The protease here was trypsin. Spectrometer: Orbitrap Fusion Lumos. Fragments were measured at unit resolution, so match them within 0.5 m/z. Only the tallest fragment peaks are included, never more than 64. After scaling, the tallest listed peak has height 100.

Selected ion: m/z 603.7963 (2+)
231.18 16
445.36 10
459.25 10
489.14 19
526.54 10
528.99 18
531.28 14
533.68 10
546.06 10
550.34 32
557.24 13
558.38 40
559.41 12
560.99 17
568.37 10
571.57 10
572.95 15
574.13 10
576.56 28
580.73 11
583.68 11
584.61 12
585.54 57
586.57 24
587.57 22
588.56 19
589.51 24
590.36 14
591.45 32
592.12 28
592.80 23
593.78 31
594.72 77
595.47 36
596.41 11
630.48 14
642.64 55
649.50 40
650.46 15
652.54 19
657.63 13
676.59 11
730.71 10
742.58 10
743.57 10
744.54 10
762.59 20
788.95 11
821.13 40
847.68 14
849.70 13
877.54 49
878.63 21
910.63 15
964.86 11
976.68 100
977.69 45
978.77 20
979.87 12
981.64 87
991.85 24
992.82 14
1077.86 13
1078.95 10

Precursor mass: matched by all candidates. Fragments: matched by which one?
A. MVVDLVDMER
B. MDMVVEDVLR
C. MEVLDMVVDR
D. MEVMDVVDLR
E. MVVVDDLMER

A fits best.

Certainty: high, 99%
Ion assignments:
550.34 → y4
649.50 → y5 +V
762.59 → y6 +L
877.54 → y7 +D
976.68 → y8 +V
489.14 → y8 2+
231.18 → b2 +MV
445.36 → b4 +VD
558.38 → b5 +L
657.63 → b6 +V
744.54 → y6-H2O or a7
594.72 → precursor-H2O 2+
559.41 → b5 iso1
650.46 → y5 iso1
878.63 → y7 iso1
977.69 → y8 iso1